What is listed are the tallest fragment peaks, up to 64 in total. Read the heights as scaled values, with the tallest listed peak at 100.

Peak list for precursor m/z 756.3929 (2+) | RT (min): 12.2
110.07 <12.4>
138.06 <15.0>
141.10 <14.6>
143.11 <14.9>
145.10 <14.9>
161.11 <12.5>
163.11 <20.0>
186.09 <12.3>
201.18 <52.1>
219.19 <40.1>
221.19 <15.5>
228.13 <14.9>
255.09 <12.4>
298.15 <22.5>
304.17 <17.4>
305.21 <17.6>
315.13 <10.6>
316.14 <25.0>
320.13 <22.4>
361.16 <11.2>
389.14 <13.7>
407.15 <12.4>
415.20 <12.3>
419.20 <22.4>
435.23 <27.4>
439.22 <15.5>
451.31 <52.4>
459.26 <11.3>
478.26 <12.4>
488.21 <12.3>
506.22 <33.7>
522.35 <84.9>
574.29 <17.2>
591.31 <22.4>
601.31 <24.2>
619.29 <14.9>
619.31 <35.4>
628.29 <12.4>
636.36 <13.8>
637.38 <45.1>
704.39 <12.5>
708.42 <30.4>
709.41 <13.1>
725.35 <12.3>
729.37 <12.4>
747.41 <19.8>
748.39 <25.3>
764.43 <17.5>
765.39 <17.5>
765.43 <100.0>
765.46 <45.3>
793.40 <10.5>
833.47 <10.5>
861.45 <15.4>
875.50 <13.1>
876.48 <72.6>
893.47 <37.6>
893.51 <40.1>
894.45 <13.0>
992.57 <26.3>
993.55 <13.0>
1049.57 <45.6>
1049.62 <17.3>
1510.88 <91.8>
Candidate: LSDFGVQGADAK(itraq8) (prob. 99%)
Modifications: an iTRAQ 8-plex tag on K12; Molecular formula: C59[13C]7H106N17[15N]O22; Calculated mass: 1510.7934 Da; Error: -14.7 ppm; Intensity explained: 41%; Backbone bonds with an ion: 9 of 11; Measured neutral mass: 1510.771 Da; Order not fixed by the main ion series: L1-D3
Ion assignments: 304.17 (internal-FGV) | 305.21 (intact tag) | 315.13 (internal-GADA) | 316.14 (b3) | 451.31 (y1) | 522.35 (y2) | 591.31 (a6) | 619.31 (b6) | 637.38 (y3) | 708.42 (y4) | 747.41 (prec-H2O++) | 765.43 (y5) | 875.50 (y6-H2O) | 876.48 (y6-NH3) | 893.51 (y6) | 992.57 (y7) | 1049.57 (y8)

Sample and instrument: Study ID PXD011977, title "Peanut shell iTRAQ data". The sample was prepared from Arachis hypogaea. Sample conditions: run type: fraction series; material: shell; extract: high-pH reversed-phase peptide fraction; itraq channels: mixed treatment conditions. Cleaved with trypsin. Instrument | TripleTOF 5600.